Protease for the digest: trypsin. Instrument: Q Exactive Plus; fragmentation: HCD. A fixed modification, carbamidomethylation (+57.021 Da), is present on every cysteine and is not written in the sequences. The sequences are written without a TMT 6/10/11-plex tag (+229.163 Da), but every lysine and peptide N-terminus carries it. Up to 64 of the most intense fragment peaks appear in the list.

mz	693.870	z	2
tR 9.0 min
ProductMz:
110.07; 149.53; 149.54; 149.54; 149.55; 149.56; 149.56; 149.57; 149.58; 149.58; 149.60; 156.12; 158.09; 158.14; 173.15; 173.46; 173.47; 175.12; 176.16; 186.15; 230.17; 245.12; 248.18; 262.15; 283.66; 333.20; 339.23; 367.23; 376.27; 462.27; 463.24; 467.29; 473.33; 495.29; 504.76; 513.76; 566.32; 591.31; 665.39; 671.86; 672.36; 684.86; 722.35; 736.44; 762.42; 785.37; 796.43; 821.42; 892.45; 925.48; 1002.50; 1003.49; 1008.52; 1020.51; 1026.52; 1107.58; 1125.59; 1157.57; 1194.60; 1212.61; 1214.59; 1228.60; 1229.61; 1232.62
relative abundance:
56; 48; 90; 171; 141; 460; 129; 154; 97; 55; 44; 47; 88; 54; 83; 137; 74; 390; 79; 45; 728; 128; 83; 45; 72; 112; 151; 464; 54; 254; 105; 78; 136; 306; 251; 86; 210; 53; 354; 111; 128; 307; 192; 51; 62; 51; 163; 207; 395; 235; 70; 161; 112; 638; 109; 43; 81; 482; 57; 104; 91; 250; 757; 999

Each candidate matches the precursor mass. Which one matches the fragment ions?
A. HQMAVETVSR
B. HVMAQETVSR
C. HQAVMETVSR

Answer: C
Tally of matched b and y ions: 15 for A, 13 for B and 18 for C.

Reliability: very high, 99%
Peak annotations:
- whole tag, 230.17
- y9, 1020.51
- b1, 367.23
- y8, 892.45
- y1, 175.12
- b4, 665.39
- precursor-H2O^2+, 684.86
- b2, 495.29
- y4, 462.27
- b7-H2O^2+, 504.76
- b6, 925.48
- b3, 566.32
- y7, 821.42
- y6, 722.35
- b5, 796.43
- y9-NH3, 1003.49
- a1, 339.23
- y2-NH3, 245.12
- b7-H2O, 1008.52
- b7, 1026.52
- b6^2+, 463.24
- y1-NH3, 158.09
- b7^2+, 513.76
- b8, 1125.59
- a2, 467.29
- y9-H2O, 1002.50
- b9-H2O, 1194.60
- imm(H), 110.07
- y5, 591.31
- y2, 262.15
- b8-H2O, 1107.58